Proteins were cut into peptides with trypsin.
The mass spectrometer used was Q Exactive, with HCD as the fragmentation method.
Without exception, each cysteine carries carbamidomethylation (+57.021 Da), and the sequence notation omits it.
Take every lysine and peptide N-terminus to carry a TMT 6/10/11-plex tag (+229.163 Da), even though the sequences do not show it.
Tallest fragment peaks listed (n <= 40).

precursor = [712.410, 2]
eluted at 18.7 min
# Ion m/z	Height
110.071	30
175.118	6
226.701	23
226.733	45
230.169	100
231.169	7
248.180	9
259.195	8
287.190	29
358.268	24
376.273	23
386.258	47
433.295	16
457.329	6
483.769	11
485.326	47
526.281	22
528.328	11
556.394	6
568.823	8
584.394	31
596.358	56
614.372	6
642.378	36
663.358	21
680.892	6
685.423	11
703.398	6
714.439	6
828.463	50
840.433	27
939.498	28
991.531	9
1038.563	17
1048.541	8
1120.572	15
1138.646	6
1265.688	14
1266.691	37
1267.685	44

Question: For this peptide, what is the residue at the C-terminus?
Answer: Residue: lysine (K).

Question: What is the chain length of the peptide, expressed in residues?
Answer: The peptide has 9 residues.

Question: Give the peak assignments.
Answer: 376.273 = y1 +K | 433.295 = y2 +G | 596.358 = y3 +Y | 840.433 = y5 +ED | 939.498 = y6 +V | 1038.563 = y7 +V | 287.190 = b1 +G | 386.258 = b2 +V | 485.326 = b3 +V | 584.394 = b4 +V | 828.463 = b6 +ED | 991.531 = b7 +Y | 1048.541 = b8 +G | 358.268 = y1-H2O | 259.195 = a1 | 457.329 = a3 | 556.394 = a4 | 703.398 = parent-H2O++ | 230.169 = tag ion | 231.169 = tag ion isotope

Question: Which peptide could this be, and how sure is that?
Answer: GVVVEDYGK, probability 0.99